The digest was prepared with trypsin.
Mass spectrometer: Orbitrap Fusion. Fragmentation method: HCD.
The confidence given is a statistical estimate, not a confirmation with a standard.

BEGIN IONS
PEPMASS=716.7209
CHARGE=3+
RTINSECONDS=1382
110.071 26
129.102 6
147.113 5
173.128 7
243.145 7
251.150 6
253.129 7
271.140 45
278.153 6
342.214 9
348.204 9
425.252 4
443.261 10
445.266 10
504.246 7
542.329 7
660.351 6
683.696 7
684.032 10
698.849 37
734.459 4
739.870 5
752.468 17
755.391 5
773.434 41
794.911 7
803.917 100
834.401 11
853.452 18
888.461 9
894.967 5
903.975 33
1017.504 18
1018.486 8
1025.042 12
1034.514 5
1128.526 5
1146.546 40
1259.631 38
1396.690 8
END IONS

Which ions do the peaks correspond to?
147.113 is y(1) | 278.153 is y(2) | 504.246 is y(4) | 660.351 is y(5) | 773.434 is y(6) | 888.461 is y(7) | 1017.504 is y(8) | 1146.546 is y(9) | 1259.631 is y(10) | 1396.690 is y(11) | 698.849 is y(11)^2 | 755.391 is y(12)^2 | 803.917 is y(13)^2 | 853.452 is y(14)^2 | 903.975 is y(15)^2 | 1025.042 is y(16)^2 | 683.696 is y(16)^3 | 342.214 is b(2) | 443.261 is b(3) | 542.329 is b(4) | 752.468 is b(6) | 445.266 is b(7)^2 | 129.102 is y(1)-H2O | 1128.526 is y(9)-H2O | 794.911 is y(13)-H2O^2 | 894.967 is y(15)-H2O^2 | 425.252 is b(3)-H2O | 734.459 is b(6)-H2O | 251.150 is internal-LH | 348.204 is internal-PLH | 110.071 is Imm-H | 684.032 is y(16)^3+i

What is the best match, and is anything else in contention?
VK[GG]TVPLHLEEDIRPEMK [99%]